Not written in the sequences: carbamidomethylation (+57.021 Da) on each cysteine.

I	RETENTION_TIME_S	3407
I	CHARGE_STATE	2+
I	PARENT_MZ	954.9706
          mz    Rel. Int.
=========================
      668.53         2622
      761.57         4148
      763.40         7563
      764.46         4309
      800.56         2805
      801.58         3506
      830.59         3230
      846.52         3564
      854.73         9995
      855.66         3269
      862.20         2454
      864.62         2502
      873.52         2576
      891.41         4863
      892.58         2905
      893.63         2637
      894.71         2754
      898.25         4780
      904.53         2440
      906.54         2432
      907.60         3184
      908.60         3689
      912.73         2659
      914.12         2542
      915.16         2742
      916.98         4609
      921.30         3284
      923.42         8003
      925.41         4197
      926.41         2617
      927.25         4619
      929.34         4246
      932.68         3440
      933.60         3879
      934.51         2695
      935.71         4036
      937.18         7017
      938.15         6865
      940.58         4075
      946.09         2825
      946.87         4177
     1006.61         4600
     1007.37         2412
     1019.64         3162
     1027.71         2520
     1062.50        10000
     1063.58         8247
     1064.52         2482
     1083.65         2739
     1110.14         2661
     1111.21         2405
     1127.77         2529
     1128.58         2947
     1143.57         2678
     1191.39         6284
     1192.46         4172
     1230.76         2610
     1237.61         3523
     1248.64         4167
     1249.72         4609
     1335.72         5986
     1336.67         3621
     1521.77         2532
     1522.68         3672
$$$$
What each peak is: 763.40 (y7), 891.41 (y8 +K), 1062.50 (y10 +GN), 1248.64 (y11 +W), 1335.72 (y12 +S), 668.53 (y12++), 1521.77 (y14 +GE), 761.57 (y14++), 873.52 (y8-H2O), 946.09 (parent-H2O++), 764.46 (y7 13C), 892.58 (y8 13C), 1063.58 (y10 13C), 1336.67 (y12 13C)
Candidates, best first:
- NSWGESWGNKGYALLAR 99%
Mods: none
Calculated monoisotopic mass: 1907.9278 Da
Precursor mass error: -0.6 ppm
Intensity explained: 26%
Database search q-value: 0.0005
Source protein: Cathepsin K (Ctsk, P55097)
Protein positions: 296-312
Observed mass: 1907.927 Da
Order not fixed by the main ion series: N1-W3, G4-E5, G8-N9, G11-R17

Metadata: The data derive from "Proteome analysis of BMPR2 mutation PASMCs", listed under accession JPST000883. organism=Mus musculus. Sample conditions: material: pulmonary artery smooth muscle cells; genotype: BMPR2 mutant, PERK conditional knockout; treatment: hypoxia. Enzymatic digestion was performed using trypsin. Mass spectrometer used: Orbitrap Fusion ETD. Low-resolution MS/MS; allow 0.5 m/z on fragment masses.